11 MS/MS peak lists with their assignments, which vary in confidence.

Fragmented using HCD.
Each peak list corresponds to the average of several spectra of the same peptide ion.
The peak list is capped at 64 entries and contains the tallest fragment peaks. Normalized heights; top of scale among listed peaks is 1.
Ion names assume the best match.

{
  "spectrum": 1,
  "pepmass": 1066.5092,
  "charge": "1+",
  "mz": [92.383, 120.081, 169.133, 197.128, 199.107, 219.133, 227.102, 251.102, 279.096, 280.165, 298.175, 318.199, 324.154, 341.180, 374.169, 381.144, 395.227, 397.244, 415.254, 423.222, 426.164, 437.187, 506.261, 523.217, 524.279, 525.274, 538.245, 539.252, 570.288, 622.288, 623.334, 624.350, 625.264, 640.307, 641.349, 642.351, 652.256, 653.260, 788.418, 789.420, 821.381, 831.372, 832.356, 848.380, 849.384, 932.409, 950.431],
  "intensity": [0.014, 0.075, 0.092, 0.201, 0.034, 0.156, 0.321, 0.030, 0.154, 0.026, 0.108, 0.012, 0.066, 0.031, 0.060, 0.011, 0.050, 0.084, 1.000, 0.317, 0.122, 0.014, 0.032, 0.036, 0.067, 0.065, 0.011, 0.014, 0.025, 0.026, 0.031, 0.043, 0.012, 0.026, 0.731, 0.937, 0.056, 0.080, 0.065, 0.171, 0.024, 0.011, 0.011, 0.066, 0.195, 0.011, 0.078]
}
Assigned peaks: imm(F) 120.08 | internal PV-CO 169.13 | internal PV 197.13 | internal PE-CO 199.11 | y2 219.13 | internal PE 227.10 | a2 251.10 | b2 279.10 | internal PVT-H2O 280.17 | internal PVT 298.18 | y3 318.20 | internal PEP 324.15 | internal FPE 374.17 | y4-H2O 397.24 | y4 415.25 | internal PEPV 423.22 | b3 426.16 | b4 523.22 | y6-H2O 623.33 | y6 641.35 | b5 652.26 | y7 788.42 | b7 848.38
Proposed sequence: DYFPEPVTV
How sure: 0.99
Mods: none; Backbone bonds with an ion: 6 of 8; Order not shown by the fragments: D1-Y2, T8-V9

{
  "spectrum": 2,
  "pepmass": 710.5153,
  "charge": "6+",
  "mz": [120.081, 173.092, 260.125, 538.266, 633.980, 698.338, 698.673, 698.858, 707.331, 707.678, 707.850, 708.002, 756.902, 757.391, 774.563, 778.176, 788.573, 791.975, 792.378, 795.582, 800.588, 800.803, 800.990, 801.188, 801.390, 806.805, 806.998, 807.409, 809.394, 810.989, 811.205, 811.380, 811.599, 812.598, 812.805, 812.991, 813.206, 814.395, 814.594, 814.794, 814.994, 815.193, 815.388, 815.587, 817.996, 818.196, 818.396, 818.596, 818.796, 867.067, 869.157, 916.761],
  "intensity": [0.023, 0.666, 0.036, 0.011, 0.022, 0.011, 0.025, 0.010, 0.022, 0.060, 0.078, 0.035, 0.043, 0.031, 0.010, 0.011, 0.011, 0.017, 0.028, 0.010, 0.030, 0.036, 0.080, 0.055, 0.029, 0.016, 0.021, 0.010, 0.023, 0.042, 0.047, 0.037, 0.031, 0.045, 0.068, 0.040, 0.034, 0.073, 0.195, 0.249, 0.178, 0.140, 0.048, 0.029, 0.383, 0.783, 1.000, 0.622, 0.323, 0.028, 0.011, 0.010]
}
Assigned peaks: imm(F) 120.08 | y2 173.09 | y3 260.13 | b18^3 698.34 | b18^3 iso1 698.67 | b12-NH3^2 698.86 | p-NH3^6 707.68 | y13-NH3^2 707.85 | b13^2 756.90 | b13^2 iso1 757.39 | y23^3 867.07
Proposed sequence: LTVDKSRWQQGNVFSC(+57.02)SVM(+15.99)HEALHNHYTQKSLSLSPG
How sure: 0.35
Other candidates: LTVDKSRWQQGNVFSC(+57.02)SVMH(+15.99)EALHNHYTQKSLSLSPG, probability 0.05; LTVDKSRWQQGNVFSC(+57.02)SVMHEALH(+15.99)NHYTQKSLSLSPG, probability 0.05; LTVDKSRWQQGNVFSC(+57.02)SVMHEALHNH(+15.99)YTQKSLSLSPG, probability 0.05

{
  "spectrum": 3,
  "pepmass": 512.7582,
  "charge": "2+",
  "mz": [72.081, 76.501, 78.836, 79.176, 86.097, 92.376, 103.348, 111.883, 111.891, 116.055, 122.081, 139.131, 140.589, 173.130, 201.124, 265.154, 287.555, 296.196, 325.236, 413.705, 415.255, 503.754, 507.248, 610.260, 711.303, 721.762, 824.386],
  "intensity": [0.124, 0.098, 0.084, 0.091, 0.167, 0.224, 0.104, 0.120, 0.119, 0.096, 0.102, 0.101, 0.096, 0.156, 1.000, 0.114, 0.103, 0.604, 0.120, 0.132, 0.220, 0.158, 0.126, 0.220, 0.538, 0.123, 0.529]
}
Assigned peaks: imm(V) 72.08 | imm(L/I) 86.10 | a2 173.13 | b2 201.12 | b3-H2O 296.20 | b4 415.26 | p-H2O^2 503.75 | y5 507.25 | y6 610.26 | y7 711.30 | y8 824.39
Proposed sequence: VTITCSASSR
How sure: 0.90
Mods: none; Backbone bonds with an ion: 4 of 9; Order not shown by the fragments: V1-T2, S6-R10

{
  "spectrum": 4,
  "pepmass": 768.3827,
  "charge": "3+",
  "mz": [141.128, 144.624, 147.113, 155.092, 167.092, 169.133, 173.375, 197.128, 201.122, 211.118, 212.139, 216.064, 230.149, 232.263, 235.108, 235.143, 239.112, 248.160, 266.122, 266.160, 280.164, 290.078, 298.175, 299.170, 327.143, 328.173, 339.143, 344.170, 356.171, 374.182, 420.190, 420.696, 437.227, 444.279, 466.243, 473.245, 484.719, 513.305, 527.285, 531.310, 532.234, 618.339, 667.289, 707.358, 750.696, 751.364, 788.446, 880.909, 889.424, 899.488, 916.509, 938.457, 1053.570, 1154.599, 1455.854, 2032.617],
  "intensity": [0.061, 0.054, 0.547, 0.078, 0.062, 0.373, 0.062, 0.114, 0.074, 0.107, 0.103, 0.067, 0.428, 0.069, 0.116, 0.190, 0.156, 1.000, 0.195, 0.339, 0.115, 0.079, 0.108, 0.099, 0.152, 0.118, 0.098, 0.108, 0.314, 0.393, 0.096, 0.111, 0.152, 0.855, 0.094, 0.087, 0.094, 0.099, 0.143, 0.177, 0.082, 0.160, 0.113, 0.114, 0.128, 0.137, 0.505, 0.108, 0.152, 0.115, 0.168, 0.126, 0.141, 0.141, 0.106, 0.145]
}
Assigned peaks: y1 147.11 | internal PV-CO 169.13 | internal PV 197.13 | internal VT 201.12 | internal TH-CO 211.12 | y2-H2O 230.15 | internal YA 235.11 | internal TH 239.11 | y2 248.16 | internal HQ 266.12 | y5^2 266.16 | internal PVT-H2O 280.16 | internal C(+57.02)E 290.08 | internal PVT 298.18 | internal QGL 299.17 | y4 444.28 | internal VTHQ 466.24 | y5-H2O 513.31 | b3 527.29 | y5 531.31 | y6 618.34 | y8 788.45 | y9-NH3 899.49 | y9 916.51 | y17^2 938.46 | y10 1053.57 | y11 1154.60
Proposed sequence: HK(+162.05)VYAC(+57.02)EVTHQGLSSPVTK
How sure: 0.99
Mods: a hexose on K2 and carbamidomethylation on C6; Backbone bonds with an ion: 11 of 18; Order not shown by the fragments: H1-K2, Y4-V8, G12-L13, P16-V17

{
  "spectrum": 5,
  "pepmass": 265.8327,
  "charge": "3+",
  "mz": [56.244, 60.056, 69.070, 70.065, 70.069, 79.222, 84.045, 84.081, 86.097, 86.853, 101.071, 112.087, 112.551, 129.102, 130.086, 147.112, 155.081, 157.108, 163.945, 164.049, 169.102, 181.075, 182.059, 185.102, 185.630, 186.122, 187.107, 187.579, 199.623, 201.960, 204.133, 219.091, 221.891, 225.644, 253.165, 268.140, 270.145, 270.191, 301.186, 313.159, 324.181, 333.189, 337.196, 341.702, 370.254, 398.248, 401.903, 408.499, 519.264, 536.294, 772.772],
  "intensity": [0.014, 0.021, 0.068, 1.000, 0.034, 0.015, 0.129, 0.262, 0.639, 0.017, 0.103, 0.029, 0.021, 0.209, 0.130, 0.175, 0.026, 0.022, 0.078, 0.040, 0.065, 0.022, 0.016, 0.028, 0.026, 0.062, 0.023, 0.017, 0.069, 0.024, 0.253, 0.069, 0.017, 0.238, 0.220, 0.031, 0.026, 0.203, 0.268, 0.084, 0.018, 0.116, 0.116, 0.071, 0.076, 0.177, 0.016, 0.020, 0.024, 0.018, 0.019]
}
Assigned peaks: imm(P) 70.07 | imm(Q-NH3) 84.05 | imm(K-NH3) 84.08 | imm(L/I) 86.10 | imm(Q) 101.07 | imm(R-NH3) 112.09 | y1-H2O 129.10 | y1-NH3 130.09 | y1 147.11 | internal PG 155.08 | y2-H2O 186.12 | y2-NH3 187.11 | y2 204.13 | b2-NH3 253.17 | b2 270.19 | y3 301.19 | y6-NH3^2 333.19 | y6^2 341.70 | a3 370.25 | b3 398.25
Proposed sequence: IRQPPGK
How sure: 0.99
Mods: none; Backbone bonds with an ion: 6 of 6; Order not shown by the fragments: none

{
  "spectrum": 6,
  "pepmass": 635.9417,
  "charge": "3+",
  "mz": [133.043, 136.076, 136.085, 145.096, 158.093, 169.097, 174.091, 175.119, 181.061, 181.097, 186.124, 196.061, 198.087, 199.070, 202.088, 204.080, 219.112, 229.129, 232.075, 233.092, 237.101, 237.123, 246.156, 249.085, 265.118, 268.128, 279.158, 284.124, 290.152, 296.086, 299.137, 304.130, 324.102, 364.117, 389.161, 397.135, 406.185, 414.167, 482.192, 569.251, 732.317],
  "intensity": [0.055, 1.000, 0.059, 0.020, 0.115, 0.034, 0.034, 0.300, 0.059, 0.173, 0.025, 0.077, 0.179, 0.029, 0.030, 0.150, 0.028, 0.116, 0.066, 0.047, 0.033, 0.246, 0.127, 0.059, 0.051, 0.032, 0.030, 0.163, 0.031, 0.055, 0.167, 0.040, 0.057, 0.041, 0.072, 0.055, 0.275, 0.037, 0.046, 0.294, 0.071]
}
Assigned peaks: imm(C(cam)) 133.04 | imm(Y) 136.08 | y1-NH3 158.09 | internal PA 169.10 | y1 175.12 | internal C(+57.02)A-CO 204.08 | y2-NH3 229.13 | internal C(+57.02)A 232.08 | internal TY-CO 237.12 | y2 246.16 | internal TY 265.12 | internal DPA 284.12 | internal YC(+57.02) 324.10 | y3-NH3 389.16 | y3 406.19 | y4 569.25 | y5 732.32
Proposed sequence: VTNM(+57.02)DPADTATYYC(+57.02)AR
How sure: 0.85
Mods: carbamidomethylation on M4 and carbamidomethylation on C14; Backbone bonds with an ion: 5 of 15; Order not shown by the fragments: V1-T11

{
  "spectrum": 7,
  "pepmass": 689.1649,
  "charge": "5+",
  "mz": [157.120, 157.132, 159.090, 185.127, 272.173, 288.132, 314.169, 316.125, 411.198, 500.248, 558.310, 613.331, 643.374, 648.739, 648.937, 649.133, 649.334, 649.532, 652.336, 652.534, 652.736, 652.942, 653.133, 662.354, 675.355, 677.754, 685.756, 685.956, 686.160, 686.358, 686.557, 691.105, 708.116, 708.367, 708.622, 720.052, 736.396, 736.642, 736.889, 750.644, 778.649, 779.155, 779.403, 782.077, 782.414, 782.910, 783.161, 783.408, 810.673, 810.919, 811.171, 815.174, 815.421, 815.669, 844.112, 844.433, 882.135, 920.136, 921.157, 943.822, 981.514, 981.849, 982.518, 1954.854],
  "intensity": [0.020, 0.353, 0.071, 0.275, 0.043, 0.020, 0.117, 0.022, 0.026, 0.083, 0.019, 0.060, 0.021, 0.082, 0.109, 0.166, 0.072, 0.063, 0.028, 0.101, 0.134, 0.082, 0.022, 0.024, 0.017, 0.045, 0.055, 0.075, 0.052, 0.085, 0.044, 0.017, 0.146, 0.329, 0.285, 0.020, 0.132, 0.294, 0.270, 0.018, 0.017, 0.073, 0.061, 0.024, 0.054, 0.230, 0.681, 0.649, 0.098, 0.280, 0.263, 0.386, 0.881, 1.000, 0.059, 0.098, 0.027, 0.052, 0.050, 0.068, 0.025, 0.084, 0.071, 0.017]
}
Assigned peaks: a2 157.13 | imm(W) 159.09 | b2 185.13 | y5-H2O^2 272.17 | b3 314.17 | b4 500.25 | b5 613.33 | y16^3 643.37 | y26^5 652.34 | y26^5 iso1 652.53 | y26^5 iso2 652.74 | y26^5 iso3 652.94 | p-NH3^5 685.76 | p-NH3^5 iso1 685.96 | p-NH3^5 iso2 686.16 | p-NH3^5 iso3 686.36 | y18^3 720.05 | y19^3 782.08 | y19^3 iso1 782.41 | y20^3 844.11 | y20^3 iso1 844.43 | y22^3 920.14 | y23^3 943.82 | y24^3 981.51 | y24^3 iso1 981.85
Proposed sequence: ALEWLADIWWDDKKHYNPSLKDRLTISK
How sure: 0.90
Mods: none; Backbone bonds with an ion: 9 of 27; Order not shown by the fragments: A1-L2, D7-I8, K13-K28

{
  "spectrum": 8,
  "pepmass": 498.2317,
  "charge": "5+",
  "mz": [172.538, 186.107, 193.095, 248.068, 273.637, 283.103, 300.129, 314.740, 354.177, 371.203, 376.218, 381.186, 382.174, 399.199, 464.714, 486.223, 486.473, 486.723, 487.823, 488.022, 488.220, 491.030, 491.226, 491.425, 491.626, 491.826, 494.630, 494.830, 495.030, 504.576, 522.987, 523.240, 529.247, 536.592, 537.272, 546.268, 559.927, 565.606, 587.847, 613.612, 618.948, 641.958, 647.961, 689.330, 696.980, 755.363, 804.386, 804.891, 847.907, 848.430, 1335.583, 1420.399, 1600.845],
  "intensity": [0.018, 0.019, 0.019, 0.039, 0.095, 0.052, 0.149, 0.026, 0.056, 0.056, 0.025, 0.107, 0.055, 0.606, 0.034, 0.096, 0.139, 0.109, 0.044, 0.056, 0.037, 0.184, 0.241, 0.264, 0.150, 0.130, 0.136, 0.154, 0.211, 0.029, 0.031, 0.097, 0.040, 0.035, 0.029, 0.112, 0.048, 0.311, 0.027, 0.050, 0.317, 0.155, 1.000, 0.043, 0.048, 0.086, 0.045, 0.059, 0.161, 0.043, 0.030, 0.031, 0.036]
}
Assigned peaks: internal SC(+57.02) 248.07 | b3-NH3 283.10 | b3 300.13 | a4 371.20 | y3 376.22 | b4-H2O 381.19 | b4-NH3 382.17 | b4 399.20 | p-H2O^5 494.63 | p-NH3^5 494.83 | p-NH3^5 iso1 495.03 | b5-NH3 529.25 | y13^3 536.59 | b5 546.27 | y14^3 565.61 | y15^3 618.95 | y16^3 647.96 | y11^2 689.33 | y17^3 696.98 | y13^2 804.39 | y13^2 iso1 804.89 | y14^2 847.91
Proposed sequence: QGNVFSC(+57.02)SVMHEALHNHYTQK
How sure: 0.90
Mods: carbamidomethylation on C7; Backbone bonds with an ion: 8 of 20; Order not shown by the fragments: Q1-N3, V9-M10, H11-Y18, T19-K21

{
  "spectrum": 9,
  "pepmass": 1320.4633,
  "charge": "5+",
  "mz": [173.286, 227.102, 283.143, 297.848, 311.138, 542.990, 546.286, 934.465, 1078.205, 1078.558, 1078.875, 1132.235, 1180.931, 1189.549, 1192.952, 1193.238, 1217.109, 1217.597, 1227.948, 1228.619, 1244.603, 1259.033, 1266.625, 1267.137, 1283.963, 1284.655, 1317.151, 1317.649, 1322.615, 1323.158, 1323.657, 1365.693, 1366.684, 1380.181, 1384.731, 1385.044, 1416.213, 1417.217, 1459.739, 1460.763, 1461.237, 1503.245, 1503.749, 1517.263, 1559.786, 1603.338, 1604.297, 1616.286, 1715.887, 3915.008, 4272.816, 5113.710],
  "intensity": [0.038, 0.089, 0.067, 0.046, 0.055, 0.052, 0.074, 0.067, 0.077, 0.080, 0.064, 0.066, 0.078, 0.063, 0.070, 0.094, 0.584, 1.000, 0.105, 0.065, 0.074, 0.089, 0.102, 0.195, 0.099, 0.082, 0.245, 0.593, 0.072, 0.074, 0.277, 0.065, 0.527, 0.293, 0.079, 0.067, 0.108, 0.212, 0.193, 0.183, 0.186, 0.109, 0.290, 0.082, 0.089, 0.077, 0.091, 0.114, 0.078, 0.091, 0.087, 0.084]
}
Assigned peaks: a2 283.14 | b2 311.14 | y5 546.29 | y22^2 1217.11 | y22^2 iso1 1217.60 | y23^2 1266.63 | y23^2 iso1 1267.14 | y24^2 1317.15 | y24^2 iso1 1317.65 | b25^2 1323.16 | y25^2 1366.68 | y26^2 1416.21 | y27^2 1459.74 | y28^2 1503.25 | y28^2 iso1 1503.75 | y29^2 1559.79
Proposed sequence: YFPEPVTVSWNSGALTSGVHTFPAVLQSSGLYSLSSVVTVPSSSLGTQTYIC(+57.02)NVNHKPSNTK
How sure: 0.60

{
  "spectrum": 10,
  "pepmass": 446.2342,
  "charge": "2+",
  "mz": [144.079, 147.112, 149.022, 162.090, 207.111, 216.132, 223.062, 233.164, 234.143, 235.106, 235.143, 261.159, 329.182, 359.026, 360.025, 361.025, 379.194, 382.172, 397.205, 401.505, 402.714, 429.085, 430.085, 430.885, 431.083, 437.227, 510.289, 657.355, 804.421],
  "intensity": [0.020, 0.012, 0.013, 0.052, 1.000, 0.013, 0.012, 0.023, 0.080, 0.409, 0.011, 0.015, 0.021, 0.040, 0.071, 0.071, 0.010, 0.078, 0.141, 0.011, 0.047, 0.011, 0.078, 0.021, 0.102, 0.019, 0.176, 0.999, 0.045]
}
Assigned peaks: y1 147.11 | a2 207.11 | y2-H2O 216.13 | internal FL-CO 233.16 | y2 234.14 | b2 235.11 | y2 iso1 235.14 | internal FL 261.16 | y5^2 329.18 | y3-H2O 379.19 | b3 382.17 | y3 397.21 | y6^2 402.71 | p-H2O^2 437.23 | y4 510.29 | y5 657.36 | y6 804.42
Proposed sequence: SFFLYSK
How sure: 0.99
Mods: none; Backbone bonds with an ion: 6 of 6; Order not shown by the fragments: none

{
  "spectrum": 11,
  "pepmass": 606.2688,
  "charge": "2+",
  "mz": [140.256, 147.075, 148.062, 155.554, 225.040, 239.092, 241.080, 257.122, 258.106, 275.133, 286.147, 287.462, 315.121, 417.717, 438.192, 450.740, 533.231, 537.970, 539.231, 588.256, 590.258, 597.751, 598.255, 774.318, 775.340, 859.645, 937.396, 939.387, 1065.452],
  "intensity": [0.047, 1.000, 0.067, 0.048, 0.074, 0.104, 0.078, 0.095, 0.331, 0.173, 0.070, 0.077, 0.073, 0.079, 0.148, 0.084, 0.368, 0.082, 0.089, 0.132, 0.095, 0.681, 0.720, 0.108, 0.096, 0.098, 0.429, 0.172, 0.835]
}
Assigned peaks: y1 147.08 | y2-H2O 257.12 | y2-NH3 258.11 | y2 275.13 | y3 438.19 | b8^2 533.23 | b5 588.26 | p-NH3^2 597.75 | p-NH3^2 iso1 598.26 | b7 937.40 | b8 1065.45
Proposed sequence: VGYMHWYQQ
How sure: 0.99
Mods: none; Backbone bonds with an ion: 4 of 8; Order not shown by the fragments: V1-H5